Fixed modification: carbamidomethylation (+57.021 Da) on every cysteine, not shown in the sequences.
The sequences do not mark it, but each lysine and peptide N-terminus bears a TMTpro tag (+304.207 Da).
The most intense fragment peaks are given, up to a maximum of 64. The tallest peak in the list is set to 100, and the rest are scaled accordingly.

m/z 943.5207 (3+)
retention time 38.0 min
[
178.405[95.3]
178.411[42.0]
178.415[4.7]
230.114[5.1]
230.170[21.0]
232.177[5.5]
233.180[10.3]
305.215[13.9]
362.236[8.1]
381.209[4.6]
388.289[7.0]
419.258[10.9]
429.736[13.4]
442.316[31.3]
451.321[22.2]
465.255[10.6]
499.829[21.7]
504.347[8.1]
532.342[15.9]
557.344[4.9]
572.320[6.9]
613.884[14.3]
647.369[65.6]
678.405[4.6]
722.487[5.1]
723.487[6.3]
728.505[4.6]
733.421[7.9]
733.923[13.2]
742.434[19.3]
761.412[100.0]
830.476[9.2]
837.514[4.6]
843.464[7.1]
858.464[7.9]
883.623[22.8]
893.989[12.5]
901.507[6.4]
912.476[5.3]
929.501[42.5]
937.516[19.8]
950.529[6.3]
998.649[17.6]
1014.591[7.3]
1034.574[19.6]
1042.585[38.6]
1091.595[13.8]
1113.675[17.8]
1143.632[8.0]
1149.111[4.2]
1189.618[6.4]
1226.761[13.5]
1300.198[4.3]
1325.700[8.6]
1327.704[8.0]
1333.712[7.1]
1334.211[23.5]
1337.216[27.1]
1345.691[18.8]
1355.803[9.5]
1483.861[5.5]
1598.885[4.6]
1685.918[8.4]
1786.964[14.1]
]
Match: GGIDNPAITSDQELDDKK - 99%
Modifications: only the fixed ones | Molecular formula: C103[13C]21H205N25[15N]6O42 | Monoisotopic mass: 2827.5385 Da | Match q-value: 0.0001 | Source protein: Rho GTPase-activating protein 5 (ARHGAP5, Q13017) | Protein positions: 1209-1226 | Protein's organism: Homo sapiens | Precursor neutral mass: 2827.540 Da | Order not shown by the fragments: none
Peak annotations:
m/z 305.215: whole tag
m/z 362.236: b1
m/z 419.258: b2
m/z 442.316: y2(2+)
m/z 451.321: y1
m/z 499.829: y3(2+)
m/z 504.347: a3
m/z 532.342: b3
m/z 557.344: y4(2+)
m/z 613.884: y5(2+)
m/z 647.369: b4
m/z 678.405: y6(2+)
m/z 733.421: a5
m/z 733.923: y7-17(2+)
m/z 742.434: y7(2+)
m/z 761.412: b5
m/z 843.464: y9(2+)
m/z 858.464: b6
m/z 883.623: y2
m/z 893.989: y10(2+)
m/z 901.507: a7
m/z 912.476: b7-17
m/z 929.501: b7
m/z 937.516: parent-18(3+)
m/z 950.529: y11(2+)
m/z 998.649: y3
m/z 1014.591: a8
m/z 1034.574: y13(2+)
m/z 1042.585: b8
m/z 1091.595: y14(2+)
m/z 1113.675: y4
m/z 1143.632: b9
m/z 1149.111: y15(2+)
m/z 1189.618: b17(2+)
m/z 1226.761: y5
m/z 1345.691: b11
m/z 1355.803: y6
m/z 1483.861: y7
m/z 1598.885: y8
m/z 1685.918: y9
m/z 1786.964: y10

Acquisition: The material is from Homo sapiens. The digesting enzyme was trypsin. Instrument: Orbitrap Fusion Lumos; fragmentation: HCD.